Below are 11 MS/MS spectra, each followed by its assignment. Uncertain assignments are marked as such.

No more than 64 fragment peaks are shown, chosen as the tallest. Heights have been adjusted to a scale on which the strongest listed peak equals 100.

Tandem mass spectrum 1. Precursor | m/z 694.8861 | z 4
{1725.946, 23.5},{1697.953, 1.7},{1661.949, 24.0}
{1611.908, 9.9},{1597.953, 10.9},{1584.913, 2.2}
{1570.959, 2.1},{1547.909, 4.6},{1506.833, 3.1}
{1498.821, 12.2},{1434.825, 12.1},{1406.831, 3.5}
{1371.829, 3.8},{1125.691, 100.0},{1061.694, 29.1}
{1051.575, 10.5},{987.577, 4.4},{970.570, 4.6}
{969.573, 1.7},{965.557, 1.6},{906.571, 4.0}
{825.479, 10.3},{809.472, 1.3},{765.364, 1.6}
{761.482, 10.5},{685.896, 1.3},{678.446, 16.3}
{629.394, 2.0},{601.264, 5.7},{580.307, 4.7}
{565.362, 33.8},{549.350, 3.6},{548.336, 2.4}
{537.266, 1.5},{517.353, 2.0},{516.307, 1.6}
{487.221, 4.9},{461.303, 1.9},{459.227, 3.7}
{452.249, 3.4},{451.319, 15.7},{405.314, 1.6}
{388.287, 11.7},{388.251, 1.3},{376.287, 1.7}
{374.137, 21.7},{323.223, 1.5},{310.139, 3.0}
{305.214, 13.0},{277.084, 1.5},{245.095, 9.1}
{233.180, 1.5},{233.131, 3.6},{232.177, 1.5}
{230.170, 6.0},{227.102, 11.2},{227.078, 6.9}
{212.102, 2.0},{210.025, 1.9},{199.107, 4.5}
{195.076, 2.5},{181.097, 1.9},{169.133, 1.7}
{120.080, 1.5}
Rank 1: (tmtpro)-M(diox)QLK(tmtpro)PMEINPEM(ox)LNK(tmtpro) (0.55); alternatively (tmtpro)-MQLK(tmtpro)PM(diox)EINPEM(ox)LNK(tmtpro) (0.25)
These differ only in where the modification sits.
Protein's organism: Rattus norvegicus
Ions assigned, taking the likeliest candidate: 451.32 -> y1; 565.36 -> y2; 678.45 -> y3; 825.48 -> y4; 1051.58 -> y6; 1498.82 -> b7; 1611.91 -> b8; 1725.95 -> b9; 548.34 -> y2-17; 761.48 -> y4-64; 987.58 -> y6-64; 1697.95 -> a9; 374.14 -> internal PEM(ox); 487.22 -> internal PEM(ox)L; 601.26 -> internal PEM(ox)LN; 305.21 -> whole tag

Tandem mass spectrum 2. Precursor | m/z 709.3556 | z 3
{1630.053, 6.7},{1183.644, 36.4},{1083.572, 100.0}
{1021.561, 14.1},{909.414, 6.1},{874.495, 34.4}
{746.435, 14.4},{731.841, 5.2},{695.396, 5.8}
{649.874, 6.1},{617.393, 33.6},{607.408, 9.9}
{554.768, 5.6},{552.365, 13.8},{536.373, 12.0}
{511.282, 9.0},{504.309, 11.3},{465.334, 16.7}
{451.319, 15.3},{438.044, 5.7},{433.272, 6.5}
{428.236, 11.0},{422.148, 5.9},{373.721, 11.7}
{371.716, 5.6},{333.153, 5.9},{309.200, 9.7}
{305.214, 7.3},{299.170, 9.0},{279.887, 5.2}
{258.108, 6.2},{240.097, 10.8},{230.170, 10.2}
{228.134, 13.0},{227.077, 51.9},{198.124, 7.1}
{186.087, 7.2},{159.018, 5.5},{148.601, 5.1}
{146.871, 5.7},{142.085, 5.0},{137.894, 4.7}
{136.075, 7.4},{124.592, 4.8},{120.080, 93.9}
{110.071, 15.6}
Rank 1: (tmtpro)-QALEWIHDNGEFYLS (0.60)
Ions assigned: 433.27 -> b1; 504.31 -> b2; 617.39 -> b3; 746.44 -> b4; 110.07 -> Imm-H; 120.08 -> Imm-F; 136.08 -> Imm-Y; 305.21 -> whole tag

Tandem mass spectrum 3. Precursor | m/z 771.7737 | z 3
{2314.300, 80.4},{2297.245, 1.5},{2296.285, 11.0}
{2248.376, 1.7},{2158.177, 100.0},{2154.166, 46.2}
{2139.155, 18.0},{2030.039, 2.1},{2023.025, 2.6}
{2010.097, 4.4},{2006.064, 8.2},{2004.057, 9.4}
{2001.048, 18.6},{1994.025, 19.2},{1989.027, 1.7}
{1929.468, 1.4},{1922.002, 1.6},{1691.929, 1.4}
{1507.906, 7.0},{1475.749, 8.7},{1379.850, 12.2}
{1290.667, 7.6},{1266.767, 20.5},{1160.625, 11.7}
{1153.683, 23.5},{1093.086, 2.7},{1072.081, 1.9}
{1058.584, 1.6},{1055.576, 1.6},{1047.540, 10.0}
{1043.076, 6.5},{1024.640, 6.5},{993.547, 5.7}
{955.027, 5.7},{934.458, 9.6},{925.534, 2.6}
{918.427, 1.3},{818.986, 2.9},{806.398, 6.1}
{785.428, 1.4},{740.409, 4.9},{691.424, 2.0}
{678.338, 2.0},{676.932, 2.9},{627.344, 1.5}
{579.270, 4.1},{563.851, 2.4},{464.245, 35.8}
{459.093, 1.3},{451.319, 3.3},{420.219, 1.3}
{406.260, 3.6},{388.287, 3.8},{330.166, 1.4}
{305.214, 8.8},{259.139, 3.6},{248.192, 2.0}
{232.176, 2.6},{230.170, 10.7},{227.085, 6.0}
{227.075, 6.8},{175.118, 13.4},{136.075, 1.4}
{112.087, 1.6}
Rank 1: (tmtpro)-TK(tmtpro)WELLQQVDTSTR (0.99)
Intensity explained: 31%
Backbone bonds with an ion: 11 of 13
Peptide ends: one end was not made by the enzyme
Stretches of unproven order: T11-T13
Ions assigned: 175.12 -> y1; 464.25 -> y4; 579.27 -> y5; 678.34 -> y6; 806.40 -> y7; 934.46 -> y8; 1047.54 -> y9; 1160.63 -> y10; 1475.75 -> y12; 406.26 -> b1; 1024.64 -> b3; 1153.68 -> b4; 1266.77 -> b5; 1379.85 -> b6; 1507.91 -> b7; 925.53 -> b10^2+; 259.14 -> y2-17; 112.09 -> Imm-R-17; 305.21 -> whole tag

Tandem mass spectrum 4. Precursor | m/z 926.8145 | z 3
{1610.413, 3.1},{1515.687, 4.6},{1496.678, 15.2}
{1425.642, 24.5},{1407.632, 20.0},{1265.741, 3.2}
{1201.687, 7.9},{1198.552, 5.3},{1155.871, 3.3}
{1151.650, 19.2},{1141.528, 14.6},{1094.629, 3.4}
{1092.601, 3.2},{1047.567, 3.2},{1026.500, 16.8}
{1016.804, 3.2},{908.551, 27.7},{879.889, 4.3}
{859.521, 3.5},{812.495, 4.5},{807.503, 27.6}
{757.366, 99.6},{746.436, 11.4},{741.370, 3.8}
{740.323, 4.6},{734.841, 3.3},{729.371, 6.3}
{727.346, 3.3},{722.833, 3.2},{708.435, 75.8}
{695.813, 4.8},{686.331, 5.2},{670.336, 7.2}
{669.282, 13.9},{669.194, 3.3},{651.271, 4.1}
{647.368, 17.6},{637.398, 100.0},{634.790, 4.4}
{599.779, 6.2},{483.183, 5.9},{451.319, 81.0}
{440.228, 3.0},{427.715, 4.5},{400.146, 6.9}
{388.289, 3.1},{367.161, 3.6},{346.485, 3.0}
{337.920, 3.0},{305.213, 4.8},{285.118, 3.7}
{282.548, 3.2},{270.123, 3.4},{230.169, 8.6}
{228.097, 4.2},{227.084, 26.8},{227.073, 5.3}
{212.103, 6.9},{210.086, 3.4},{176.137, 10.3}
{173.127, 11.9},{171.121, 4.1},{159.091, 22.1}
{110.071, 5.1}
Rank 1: (tmtpro)-YDSAP(ox)ATDGSGTALGWTVAWK(tmtpro) (0.35)
Ions assigned: 451.32 -> y1; 637.40 -> y2; 708.44 -> y3; 807.50 -> y4; 908.55 -> y5; 1094.63 -> y6; 1151.65 -> y7; 670.34 -> b3; 741.37 -> b4; 1026.50 -> b7; 1141.53 -> b8; 1198.55 -> b9; 1425.64 -> b12-18; 1496.68 -> b13-18; 159.09 -> Imm-W; 305.21 -> whole tag

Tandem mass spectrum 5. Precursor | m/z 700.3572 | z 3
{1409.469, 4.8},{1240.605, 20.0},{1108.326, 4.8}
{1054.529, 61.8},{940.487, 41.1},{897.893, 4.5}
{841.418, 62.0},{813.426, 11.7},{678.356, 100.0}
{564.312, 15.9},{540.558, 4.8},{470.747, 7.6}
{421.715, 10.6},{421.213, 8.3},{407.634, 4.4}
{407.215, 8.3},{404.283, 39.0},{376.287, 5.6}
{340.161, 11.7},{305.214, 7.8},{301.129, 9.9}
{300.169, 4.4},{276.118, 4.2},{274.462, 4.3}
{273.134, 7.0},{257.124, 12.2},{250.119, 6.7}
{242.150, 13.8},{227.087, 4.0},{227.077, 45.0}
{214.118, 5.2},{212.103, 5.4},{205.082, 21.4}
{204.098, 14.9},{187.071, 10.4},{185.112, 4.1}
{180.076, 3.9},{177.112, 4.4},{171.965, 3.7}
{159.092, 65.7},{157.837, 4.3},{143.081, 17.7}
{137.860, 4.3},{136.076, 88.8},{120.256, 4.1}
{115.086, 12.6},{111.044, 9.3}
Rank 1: (tmtpro)-VC(cam)NYVNWIQQTIAAN(deam) (0.65); alternatively (tmtpro)-VC(cam)NYVNWIQQ(deam)TIAAN (0.15); alternatively (tmtpro)-VC(cam)NYVNWIQ(deam)QTIAAN (0.15)
These differ only in where the modification sits.
Protein's organism: Sus scrofa
Ions assigned, taking the likeliest candidate: 205.08 -> y2; 276.12 -> y3; 404.28 -> b1; 564.31 -> b2; 678.36 -> b3; 841.42 -> b4; 940.49 -> b5; 1054.53 -> b6; 1240.61 -> b7; 187.07 -> y2-18; 376.29 -> a1; 813.43 -> a4; 115.09 -> internal AA-28; 143.08 -> internal AA; 214.12 -> internal VN; 242.15 -> internal IQ; 257.12 -> internal QQ; 273.13 -> internal NW-28; 300.17 -> internal WI; 301.13 -> internal NW; 136.08 -> Imm-Y; 159.09 -> Imm-W; 305.21 -> whole tag

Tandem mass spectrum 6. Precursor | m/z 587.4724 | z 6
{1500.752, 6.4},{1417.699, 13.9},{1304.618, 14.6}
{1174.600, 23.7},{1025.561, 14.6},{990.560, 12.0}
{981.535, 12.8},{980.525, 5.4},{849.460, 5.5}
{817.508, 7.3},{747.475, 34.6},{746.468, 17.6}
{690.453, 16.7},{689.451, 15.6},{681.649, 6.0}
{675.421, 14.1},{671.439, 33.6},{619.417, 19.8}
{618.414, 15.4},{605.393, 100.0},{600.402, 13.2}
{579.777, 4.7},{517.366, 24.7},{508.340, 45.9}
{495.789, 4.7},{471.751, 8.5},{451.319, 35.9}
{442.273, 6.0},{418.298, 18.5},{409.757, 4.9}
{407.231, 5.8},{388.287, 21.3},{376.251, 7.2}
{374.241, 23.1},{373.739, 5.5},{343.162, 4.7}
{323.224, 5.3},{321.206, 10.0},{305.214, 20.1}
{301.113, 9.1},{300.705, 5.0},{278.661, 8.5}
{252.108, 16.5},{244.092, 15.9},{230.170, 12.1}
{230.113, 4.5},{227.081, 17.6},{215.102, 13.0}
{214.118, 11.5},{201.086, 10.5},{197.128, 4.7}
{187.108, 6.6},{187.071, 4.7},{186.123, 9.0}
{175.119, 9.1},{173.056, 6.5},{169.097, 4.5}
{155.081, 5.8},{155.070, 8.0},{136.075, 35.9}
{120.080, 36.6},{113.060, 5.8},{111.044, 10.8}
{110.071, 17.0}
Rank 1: NHK(tmtpro)EEM(ox)SQLTGQNSGDVNVEINVAPGK(tmtpro) (0.90)
Intensity explained: 31%
Backbone bonds with an ion: 8 of 26
Protein's organism: Homo sapiens
Stretches of unproven order: N1-H2, K3-E4, M6-Q8, T10-A24
Ions assigned: 451.32 -> y1; 508.34 -> y2; 605.39 -> y3; 252.11 -> b2; 407.23 -> b4^2+; 471.75 -> b5^2+; 1304.62 -> b8; 1417.70 -> b9; 579.78 -> b7-18^2+; 1500.75 -> b10-18; 343.16 -> internal NVE; 110.07 -> Imm-H; 305.21 -> whole tag

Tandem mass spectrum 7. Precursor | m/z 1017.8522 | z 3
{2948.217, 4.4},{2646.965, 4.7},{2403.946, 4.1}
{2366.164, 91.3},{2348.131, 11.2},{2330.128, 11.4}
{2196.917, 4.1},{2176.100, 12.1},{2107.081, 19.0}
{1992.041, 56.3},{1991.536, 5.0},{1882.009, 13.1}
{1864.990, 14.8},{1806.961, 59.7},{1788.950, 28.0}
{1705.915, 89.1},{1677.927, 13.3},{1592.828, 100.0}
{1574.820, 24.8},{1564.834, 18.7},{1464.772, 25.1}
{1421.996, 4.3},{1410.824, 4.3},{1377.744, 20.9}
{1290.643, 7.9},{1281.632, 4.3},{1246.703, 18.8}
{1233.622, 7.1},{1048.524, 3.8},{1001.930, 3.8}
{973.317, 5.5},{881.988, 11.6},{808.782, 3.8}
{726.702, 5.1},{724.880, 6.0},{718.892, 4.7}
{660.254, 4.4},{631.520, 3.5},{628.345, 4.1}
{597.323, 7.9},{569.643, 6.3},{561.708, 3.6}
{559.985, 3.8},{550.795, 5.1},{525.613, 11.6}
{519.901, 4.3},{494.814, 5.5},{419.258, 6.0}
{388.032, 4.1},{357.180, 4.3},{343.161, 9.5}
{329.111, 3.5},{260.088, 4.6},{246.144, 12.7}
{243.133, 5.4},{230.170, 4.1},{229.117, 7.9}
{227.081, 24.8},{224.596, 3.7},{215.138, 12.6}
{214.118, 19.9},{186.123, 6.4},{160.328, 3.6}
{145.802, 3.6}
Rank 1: (tmtpro)-NHK(tmtpro)EEMSQLTGQNSGDVNVEIN (0.90)
Intensity explained: 62%
Backbone bonds with an ion: 10 of 21
Protein's organism: Homo sapiens
Peptide ends: one end was not made by the enzyme
Stretches of unproven order: H2-K3, G11-Q12, N13-E20, I21-N22
Ions assigned: 246.14 -> y2; 419.26 -> b1; 494.81 -> b3^2+; 1246.70 -> b5; 1377.74 -> b6; 1464.77 -> b7; 1592.83 -> b8; 1705.92 -> b9; 1806.96 -> b10; 1992.04 -> b12; 229.12 -> y2-17; 357.18 -> y3-18; 1574.82 -> b8-18; 1788.95 -> b10-18; 2176.10 -> b14-17; 2348.13 -> b16-17; 1564.83 -> a8; 1677.93 -> a9; 186.12 -> internal VN-28; 214.12 -> internal VN; 215.14 -> internal LT; 243.13 -> internal EI; 260.09 -> internal SGD; 343.16 -> internal NVE

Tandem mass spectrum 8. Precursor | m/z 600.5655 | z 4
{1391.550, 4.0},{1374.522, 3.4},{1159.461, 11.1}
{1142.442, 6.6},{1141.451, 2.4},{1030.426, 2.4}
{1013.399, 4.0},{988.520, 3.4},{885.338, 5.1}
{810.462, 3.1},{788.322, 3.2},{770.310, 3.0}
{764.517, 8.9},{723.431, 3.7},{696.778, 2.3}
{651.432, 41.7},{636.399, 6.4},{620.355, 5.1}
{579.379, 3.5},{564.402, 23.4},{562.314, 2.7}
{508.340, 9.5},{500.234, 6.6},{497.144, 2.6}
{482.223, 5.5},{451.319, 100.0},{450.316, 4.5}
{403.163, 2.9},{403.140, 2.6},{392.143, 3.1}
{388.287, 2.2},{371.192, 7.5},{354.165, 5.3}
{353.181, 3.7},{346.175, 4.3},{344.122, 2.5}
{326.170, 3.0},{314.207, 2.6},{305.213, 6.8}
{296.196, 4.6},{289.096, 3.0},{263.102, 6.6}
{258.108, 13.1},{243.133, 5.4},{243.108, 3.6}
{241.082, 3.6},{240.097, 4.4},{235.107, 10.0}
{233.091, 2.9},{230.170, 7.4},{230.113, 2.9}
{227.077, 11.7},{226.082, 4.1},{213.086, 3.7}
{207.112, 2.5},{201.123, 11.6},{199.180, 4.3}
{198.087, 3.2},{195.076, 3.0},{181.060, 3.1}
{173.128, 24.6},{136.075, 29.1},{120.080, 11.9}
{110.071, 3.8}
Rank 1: QEIEC(cam)QNQEYSLLLSIK(tmtpro) (0.99)
Intensity explained: 72%
Backbone bonds with an ion: 10 of 16
Protein's organism: Homo sapiens
Stretches of unproven order: Q1-E2, C5-Q6, N7-Q8, Y10-L13
Ions assigned: 451.32 -> y1; 564.40 -> y2; 651.43 -> y3; 764.52 -> y4; 258.11 -> b2; 371.19 -> b3; 500.23 -> b4; 788.32 -> b6; 1030.43 -> b8; 1159.46 -> b9; 240.10 -> b2-18; 241.08 -> b2-17; 353.18 -> b3-18; 354.17 -> b3-17; 482.22 -> b4-18; 770.31 -> b6-18; 885.34 -> b7-17; 1013.40 -> b8-17; 1141.45 -> b9-18; 1142.44 -> b9-17; 1391.55 -> b11-18; 230.11 -> a2; 173.13 -> internal SL-28; 201.12 -> internal SL; 243.11 -> internal QN; 243.13 -> internal EI; 289.10 -> internal C(cam)Q; 296.20 -> internal SLL-18; 314.21 -> internal SLL; 403.14 -> internal C(cam)QN; 403.16 -> internal IEC(cam); 136.08 -> Imm-Y; 305.21 -> whole tag

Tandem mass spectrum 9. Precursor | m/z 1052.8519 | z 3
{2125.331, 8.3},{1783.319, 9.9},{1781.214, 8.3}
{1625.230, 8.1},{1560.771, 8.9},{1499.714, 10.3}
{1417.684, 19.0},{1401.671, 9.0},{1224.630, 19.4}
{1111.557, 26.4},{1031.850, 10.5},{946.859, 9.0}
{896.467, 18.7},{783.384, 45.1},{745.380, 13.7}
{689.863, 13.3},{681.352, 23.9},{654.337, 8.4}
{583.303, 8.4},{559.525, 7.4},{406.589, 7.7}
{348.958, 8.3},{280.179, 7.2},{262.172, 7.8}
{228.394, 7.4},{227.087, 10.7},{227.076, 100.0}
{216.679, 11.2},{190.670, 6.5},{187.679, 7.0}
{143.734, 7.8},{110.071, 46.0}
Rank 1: (tmtpro)-YDAEISQIHQSVTDTNVILSM(ox)DNSR (0.90)
Intensity explained: 45%
Backbone bonds with an ion: 8 of 24
Protein's organism: Homo sapiens
Peptide ends: one end was not made by the enzyme
Stretches of unproven order: Y1-D2, S6-Q7, S11-R25
Ions assigned: 583.30 -> b2; 654.34 -> b3; 783.38 -> b4; 896.47 -> b5; 1111.56 -> b7; 1224.63 -> b8; 681.35 -> b9^2+; 745.38 -> b10^2+; 1417.68 -> y13-64; 110.07 -> Imm-H

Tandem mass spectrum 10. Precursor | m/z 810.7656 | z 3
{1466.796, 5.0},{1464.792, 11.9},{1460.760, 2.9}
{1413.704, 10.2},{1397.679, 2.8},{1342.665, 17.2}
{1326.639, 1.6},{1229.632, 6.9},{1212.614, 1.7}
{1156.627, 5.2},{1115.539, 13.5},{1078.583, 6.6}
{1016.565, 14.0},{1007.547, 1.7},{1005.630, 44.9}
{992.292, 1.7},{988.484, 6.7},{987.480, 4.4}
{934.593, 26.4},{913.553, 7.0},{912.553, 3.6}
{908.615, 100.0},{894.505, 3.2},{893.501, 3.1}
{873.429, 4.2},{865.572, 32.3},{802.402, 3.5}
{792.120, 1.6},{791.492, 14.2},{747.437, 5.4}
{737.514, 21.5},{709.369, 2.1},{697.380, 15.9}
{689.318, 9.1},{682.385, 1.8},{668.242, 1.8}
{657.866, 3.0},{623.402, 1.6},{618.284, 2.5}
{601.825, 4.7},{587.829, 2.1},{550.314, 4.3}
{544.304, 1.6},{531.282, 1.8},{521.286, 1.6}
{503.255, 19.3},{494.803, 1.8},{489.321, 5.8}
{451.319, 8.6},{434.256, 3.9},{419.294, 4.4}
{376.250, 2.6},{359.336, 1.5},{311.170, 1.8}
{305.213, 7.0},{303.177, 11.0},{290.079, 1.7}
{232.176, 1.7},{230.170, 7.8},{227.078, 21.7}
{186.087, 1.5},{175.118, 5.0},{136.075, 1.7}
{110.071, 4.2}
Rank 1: (tmtpro)-K(tmtpro)QC(cam)ADLETAIADAEQR isolated at M+3 (0.98)
Intensity explained: 20%
Backbone bonds with an ion: 8 of 15
Stretches of unproven order: C3-A9, A13-E14
Ions assigned: 175.12 -> y1; 303.18 -> y2; 503.26 -> y4; 618.28 -> y5; 689.32 -> y6; 802.40 -> y7; 737.51 -> b1; 865.57 -> b2; 305.21 -> whole tag

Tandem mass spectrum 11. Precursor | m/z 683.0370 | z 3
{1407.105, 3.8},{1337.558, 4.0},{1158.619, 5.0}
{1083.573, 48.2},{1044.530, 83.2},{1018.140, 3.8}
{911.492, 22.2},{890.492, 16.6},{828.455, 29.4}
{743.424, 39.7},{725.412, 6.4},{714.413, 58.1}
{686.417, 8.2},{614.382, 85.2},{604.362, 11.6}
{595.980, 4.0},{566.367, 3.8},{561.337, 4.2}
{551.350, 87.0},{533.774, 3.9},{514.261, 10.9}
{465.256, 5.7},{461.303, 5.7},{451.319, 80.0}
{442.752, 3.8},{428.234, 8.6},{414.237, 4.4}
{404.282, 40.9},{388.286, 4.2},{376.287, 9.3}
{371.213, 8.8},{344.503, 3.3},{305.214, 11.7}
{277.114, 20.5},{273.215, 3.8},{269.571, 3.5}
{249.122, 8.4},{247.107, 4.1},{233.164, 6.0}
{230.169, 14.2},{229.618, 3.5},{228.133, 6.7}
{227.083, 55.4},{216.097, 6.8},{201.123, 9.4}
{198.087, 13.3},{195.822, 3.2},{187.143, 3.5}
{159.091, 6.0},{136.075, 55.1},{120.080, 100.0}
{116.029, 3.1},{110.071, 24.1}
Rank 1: (tmtpro)-VFYNTDLFEYK(tmtpro) (0.99)
Intensity explained: 70%
Backbone bonds with an ion: 9 of 10
Protein's organism: Rattus norvegicus
Peptide ends: one end was not made by the enzyme
Stretches of unproven order: T5-D6
Ions assigned: 451.32 -> y1; 614.38 -> y2; 743.42 -> y3; 890.49 -> y4; 404.28 -> b1; 551.35 -> b2; 714.41 -> b3; 828.46 -> b4; 1044.53 -> b6; 725.41 -> y3-18; 911.49 -> b5-18; 376.29 -> a1; 686.42 -> a3; 198.09 -> internal NT-18; 216.10 -> internal NT; 120.08 -> Imm-F; 136.08 -> Imm-Y; 305.21 -> whole tag

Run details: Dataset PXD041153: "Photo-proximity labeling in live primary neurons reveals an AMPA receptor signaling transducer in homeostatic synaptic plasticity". Organism of origin: Rattus norvegicus. Photo-proximity labeling with antibody-conjugated flavin photocatalysts was used in live primary rat neurons to biotinylate and recover proteins near the GluA1 subunit of AMPA receptors. Enriched proteins were quantified by TMT multiplexed proteomics to find interactors, leading to a calcium sensor involved in homeostatic plasticity. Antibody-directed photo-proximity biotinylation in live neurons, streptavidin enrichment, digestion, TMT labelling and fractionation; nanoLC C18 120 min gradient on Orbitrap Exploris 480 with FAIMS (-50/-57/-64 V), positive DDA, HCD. The proteins had been digested by trypsin. The data come from Orbitrap Exploris 480. Where isotope peaks gave a fragment's charge, it was converted to its singly charged m/z.